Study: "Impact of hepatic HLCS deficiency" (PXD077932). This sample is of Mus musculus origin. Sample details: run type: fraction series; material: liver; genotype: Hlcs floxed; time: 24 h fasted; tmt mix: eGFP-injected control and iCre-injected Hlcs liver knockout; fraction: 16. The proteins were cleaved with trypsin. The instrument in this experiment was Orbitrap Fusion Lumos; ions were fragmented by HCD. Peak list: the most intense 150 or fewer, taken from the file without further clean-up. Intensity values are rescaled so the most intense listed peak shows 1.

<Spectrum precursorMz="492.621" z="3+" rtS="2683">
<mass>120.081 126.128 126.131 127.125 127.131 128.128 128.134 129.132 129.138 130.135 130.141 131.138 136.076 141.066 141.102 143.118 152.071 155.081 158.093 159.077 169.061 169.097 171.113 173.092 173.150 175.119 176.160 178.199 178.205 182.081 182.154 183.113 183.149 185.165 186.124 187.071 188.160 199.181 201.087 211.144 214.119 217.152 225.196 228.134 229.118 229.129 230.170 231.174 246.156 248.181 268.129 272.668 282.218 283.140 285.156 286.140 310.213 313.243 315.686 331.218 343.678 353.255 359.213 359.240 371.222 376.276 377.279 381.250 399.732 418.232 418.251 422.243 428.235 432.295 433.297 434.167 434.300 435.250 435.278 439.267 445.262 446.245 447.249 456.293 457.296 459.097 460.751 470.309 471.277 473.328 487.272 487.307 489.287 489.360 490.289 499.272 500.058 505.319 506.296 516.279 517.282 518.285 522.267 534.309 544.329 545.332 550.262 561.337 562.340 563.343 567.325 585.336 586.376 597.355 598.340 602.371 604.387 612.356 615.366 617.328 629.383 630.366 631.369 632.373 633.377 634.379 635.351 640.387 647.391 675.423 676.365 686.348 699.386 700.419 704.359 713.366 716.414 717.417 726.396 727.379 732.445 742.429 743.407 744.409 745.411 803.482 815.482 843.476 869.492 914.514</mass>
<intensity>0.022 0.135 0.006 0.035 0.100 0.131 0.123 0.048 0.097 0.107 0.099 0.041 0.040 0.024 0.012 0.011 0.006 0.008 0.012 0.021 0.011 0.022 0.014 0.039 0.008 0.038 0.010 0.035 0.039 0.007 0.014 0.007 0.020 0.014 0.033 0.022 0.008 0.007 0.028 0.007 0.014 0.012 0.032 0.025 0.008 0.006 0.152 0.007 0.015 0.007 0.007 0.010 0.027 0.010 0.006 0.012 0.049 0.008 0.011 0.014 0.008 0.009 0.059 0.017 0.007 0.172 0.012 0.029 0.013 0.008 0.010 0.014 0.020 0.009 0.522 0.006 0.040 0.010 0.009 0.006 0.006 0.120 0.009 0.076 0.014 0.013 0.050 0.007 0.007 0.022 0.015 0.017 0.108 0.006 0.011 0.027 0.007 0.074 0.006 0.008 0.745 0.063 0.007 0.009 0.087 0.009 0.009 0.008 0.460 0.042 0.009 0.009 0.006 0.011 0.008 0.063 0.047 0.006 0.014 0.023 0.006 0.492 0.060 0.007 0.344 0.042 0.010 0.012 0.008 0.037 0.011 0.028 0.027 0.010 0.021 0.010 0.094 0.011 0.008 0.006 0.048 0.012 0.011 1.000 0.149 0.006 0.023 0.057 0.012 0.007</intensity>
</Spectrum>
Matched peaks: 376.276 y1; 433.297 y2; 217.152 y2^2; 562.340 y3; 633.377 y4; 732.445 y5; 359.213 b1; 446.245 b2; 517.282 b3; 630.366 b4; 744.409 b5; 843.476 b6; 914.514 b7; 544.329 y3-H2O; 272.668 y3-H2O^2; 615.366 y4-H2O; 428.235 b2-H2O; 499.272 b3-H2O; 612.356 b4-H2O; 726.396 b5-H2O; 727.379 b5-NH3; 331.218 a1; 418.251 a2; 489.287 a3; 602.371 a4; 716.414 a5; 815.482 a6; 141.066 internal SA-H2O; 143.118 internal VA-CO; 159.077 internal SA; 169.061 internal EG-H2O; 171.113 internal VA; 173.092 internal AE-CO; 186.124 internal NV-CO; 187.071 internal EG; 201.087 internal AE; 214.119 internal NV; 228.134 internal IN; 285.156 internal NVA; 230.170 cleaved tag; 126.128 reporter ion; 126.131 reporter ion; 127.125 reporter ion; 127.131 reporter ion; 128.128 reporter ion; 128.134 reporter ion; 129.132 reporter ion; 129.138 reporter ion; 130.135 reporter ion; 130.141 reporter ion; 131.138 reporter ion; 231.174 cleaved tag M+1; 377.279 y1 M+1; 434.300 y2 M+1; 447.249 b2 M+1; 490.289 a3 M+1; 518.285 b3 M+1; 545.332 y3-H2O M+1; 563.343 y3 M+1; 631.369 b4 M+1; 632.373 b4 M+2; 634.379 y4 M+1; 717.417 a5 M+1; 745.411 b5 M+1
Sequence: [+229.1629]-ESAINVAEGK[+229.1629]
Confidence: 0.99
Other contenders: none found
Elemental formula: C58[13C]8H112N14[15N]2O21
Intensity explained: 82%
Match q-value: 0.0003
Neutral mass: 1474.841 Da
Residues whose order the peaks leave open: none